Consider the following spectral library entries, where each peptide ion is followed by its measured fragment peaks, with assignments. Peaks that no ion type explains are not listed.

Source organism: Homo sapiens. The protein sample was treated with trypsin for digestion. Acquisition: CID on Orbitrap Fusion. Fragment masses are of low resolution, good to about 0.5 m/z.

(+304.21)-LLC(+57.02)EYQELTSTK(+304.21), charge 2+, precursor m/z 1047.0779
639.44: 45 [y3]
740.51: 76 [y4]
982.54: 54 [y6]
1038.06: 95 [prec-H2O++]
1110.83: 55 [y7]
1111.56: 100 [b6]
1240.69: 45 [b7]
1273.68: 64 [y8]
1353.74: 91 [b8]
1454.81: 49 [b9]
1676.07: 93 [y11]
P(correct): 99%

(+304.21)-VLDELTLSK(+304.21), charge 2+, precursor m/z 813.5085
376.24: 14 [a1]
404.27: 84 [b1]
451.37: 58 [y1]
517.36: 28 [b2]
538.32: 98 [y2]
539.35: 12 [y2 isotope]
632.40: 100 [b3]
633.40: 15 [b3 isotope]
651.46: 45 [y3]
652.33: 15 [y3 isotope]
752.56: 84 [y4]
753.41: 19 [y4 isotope]
761.48: 54 [b4]
804.61: 79 [prec-H2O++]
865.62: 43 [y5]
874.61: 57 [b5]
875.60: 26 [b5 isotope]
957.53: 21 [b6-H2O]
975.65: 57 [b6]
976.70: 36 [b6 isotope]
994.60: 95 [y6]
995.65: 30 [y6 isotope]
1070.71: 47 [b7-H2O]
1088.70: 36 [b7]
1089.66: 12 [b7 isotope]
1109.75: 55 [y7]
1110.62: 14 [y7 isotope]
1157.68: 11 [b8-H2O]
1175.69: 40 [b8]
1222.85: 80 [y8]
1223.71: 23 [y8 isotope]
P(correct): 99%